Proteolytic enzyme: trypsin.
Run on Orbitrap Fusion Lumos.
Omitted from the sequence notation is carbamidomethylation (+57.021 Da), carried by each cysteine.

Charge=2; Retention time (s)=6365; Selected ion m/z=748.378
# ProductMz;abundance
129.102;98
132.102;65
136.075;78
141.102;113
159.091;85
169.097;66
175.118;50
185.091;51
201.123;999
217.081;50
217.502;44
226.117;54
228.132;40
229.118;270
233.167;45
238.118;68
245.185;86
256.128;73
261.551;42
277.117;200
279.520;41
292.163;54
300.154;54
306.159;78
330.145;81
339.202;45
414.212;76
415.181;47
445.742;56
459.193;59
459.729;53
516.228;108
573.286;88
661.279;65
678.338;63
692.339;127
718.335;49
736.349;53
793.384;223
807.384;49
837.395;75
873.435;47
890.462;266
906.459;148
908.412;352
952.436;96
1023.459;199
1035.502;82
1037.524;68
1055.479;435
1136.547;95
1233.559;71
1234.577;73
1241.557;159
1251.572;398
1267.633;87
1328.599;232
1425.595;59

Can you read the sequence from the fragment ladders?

The precursor ion at m/z 748.378 carries charge 2+, so its neutral mass is 1494.741 Da.

y-ion series, C-terminus onward, starting at 19.018 (water plus a proton):
y1 132.102: +113.084 = L/I
y2 245.185: +113.083 = L/I
y(n) 1267.633: +1022.448 = residues not identified by this step
MH+ - last y ion: 228.12 = possibly D + L/I, or E + V

Here is the b series, read from the N-terminus and starting from a proton (1.007):
b2 229.118: +228.111 = possibly D + L/I, or E + V, or M + P
b3 300.154: +71.036 = A
b4 415.181: +115.027 = D
b5 516.228: +101.047 = T
b7 807.384: +291.156 = possibly K + Y
b8 906.459: +99.075 = V
b9 1035.502: +129.043 = E
b10 1136.547: +101.045 = T
b11 1251.572: +115.025 = D
Going from the last b ion to the whole peptide (MH+ minus water): 226.17 = perhaps L/I + L/I

Reading, N- to C-terminus: [gap 228.111]ADT[gap 291.156]VETDLL (unresolved stretches are given as masses). L stands for leucine or isoleucine, which have the same mass.

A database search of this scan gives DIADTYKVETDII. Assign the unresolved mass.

228.111: DI, 228.111 by calculation
291.156: YK, 291.158 by calculation
The whole peptide comes to 1494.745 Da, against 1494.741 measured.

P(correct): 99%
Fragment assignments: a(2) 201.123; b(11) 1251.572; b(2) 229.118; b(8) 906.459; b(5) 516.228; b(10) 1136.547; y(11) 1267.633; y(2) 245.185; b(9) 1035.502; Y immonium 136.075; b(11)-18 1233.559; y(1) 132.102; b(6)-18 661.279; b(3) 300.154; b(7) 807.384; b(4) 415.181